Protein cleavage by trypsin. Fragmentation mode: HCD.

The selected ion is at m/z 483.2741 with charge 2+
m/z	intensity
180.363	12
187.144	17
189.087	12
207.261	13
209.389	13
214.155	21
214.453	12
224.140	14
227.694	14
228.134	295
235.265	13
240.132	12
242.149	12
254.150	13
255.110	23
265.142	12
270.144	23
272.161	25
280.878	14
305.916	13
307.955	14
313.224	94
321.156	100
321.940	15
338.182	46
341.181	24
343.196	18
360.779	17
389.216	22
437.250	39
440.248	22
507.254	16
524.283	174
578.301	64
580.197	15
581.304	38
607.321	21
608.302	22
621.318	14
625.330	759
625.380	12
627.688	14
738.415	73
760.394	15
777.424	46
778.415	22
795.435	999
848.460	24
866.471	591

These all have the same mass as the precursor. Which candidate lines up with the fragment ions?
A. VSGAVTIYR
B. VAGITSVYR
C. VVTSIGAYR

B; VAGITSVYR. Matches (b and y ions) = 2 for A, 8 for B and 2 for C.

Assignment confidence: 99%
Identified fragments: 795.435 is y7, 625.330 is y5, 866.471 is y8, 228.134 is b3, 524.283 is y4, 321.156 is y2-NH3, 738.415 is y6, 338.182 is y2, 777.424 is y7-H2O, 437.250 is y3, 272.161 is int(GIT), 848.460 is y8-H2O, 608.302 is y5-NH3, 389.216 is y7-H2O²⁺, 778.415 is y7-NH3, 607.321 is y5-H2O, 343.196 is int(AGIT), 507.254 is y4-NH3, 254.150 is int(GIT-H2O), 189.087 is int(TS), 242.149 is int(AGI)